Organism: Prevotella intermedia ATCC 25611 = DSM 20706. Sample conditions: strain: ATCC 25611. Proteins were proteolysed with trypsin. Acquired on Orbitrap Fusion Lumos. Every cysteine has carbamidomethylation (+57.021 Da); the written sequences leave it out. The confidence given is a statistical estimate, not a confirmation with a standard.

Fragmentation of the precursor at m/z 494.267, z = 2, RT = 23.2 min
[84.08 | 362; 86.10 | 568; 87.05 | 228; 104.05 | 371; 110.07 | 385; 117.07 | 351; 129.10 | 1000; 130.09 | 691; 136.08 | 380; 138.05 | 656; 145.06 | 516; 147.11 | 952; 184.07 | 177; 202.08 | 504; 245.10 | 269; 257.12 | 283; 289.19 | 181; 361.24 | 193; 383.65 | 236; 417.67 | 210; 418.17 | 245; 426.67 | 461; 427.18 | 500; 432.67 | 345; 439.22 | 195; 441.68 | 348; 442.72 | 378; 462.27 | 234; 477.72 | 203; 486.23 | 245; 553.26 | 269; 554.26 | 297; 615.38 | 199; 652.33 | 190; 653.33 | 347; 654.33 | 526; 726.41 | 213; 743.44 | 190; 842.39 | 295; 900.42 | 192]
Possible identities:
* [Delta:H(2)C(2)]-AM[Oxidation]QAAAIAAK: 0.40
* something else: 0.60
Assignments: 84.08 (Imm-K-NH3), 86.10 (Imm-L/I), 104.05 (Imm-M), 129.10 (y(1)-H2O), 130.09 (y(1)-NH3), 147.11 (y(1)), 245.10 (b(2)), 289.19 (y(3)), 462.27 (prec-CH4SO(2+)), 615.38 (y(7)), 726.41 (y(8)-NH3), 743.44 (y(8))